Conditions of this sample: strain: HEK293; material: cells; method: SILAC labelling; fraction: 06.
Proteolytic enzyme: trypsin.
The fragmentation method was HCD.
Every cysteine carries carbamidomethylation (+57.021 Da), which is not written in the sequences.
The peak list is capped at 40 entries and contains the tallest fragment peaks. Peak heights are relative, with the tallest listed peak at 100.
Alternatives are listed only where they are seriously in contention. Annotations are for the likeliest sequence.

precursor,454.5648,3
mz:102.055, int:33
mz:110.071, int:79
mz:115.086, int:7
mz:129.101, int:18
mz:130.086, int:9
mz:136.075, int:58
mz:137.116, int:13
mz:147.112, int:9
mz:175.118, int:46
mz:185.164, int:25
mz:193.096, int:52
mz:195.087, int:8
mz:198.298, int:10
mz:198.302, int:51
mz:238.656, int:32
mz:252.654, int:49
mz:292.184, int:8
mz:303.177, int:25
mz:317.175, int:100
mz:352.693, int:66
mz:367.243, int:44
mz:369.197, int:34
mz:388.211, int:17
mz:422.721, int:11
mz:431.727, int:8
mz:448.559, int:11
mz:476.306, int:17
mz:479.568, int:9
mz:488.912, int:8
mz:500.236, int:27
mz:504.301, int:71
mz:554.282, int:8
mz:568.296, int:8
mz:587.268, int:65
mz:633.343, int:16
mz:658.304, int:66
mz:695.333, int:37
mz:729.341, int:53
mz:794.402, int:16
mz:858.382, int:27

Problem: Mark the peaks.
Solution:
| m/z | ion |
|---|---|
| 102.055 | immonium E |
| 110.071 | immonium H |
| 175.118 | y1+ |
| 195.087 | int GH |
| 252.654 | b4++ |
| 317.175 | b5++ |
| 352.693 | b6++ |
| 367.243 | b3+ |
| 369.197 | y3+ |
| 388.211 | b7++ |
| 422.721 | b8-H2O++ |
| 431.727 | b8++ |
| 448.559 | prec-H2O+++ |
| 476.306 | a4+ |
| 500.236 | y4+ |
| 504.301 | b4+ |
| 587.268 | y5+ |
| 633.343 | b5+ |
| 658.304 | y6+ |
| 729.341 | y7+ |
| 858.382 | y8+ |

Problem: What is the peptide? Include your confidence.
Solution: RPLHEAASMGHR (99%)

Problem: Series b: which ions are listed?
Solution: b3, b4, b5, b6, b7 and b8.

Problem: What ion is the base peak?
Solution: m/z 317.175 is identified as b5++, representing the first 5 residues (RPLHE), charge 2+.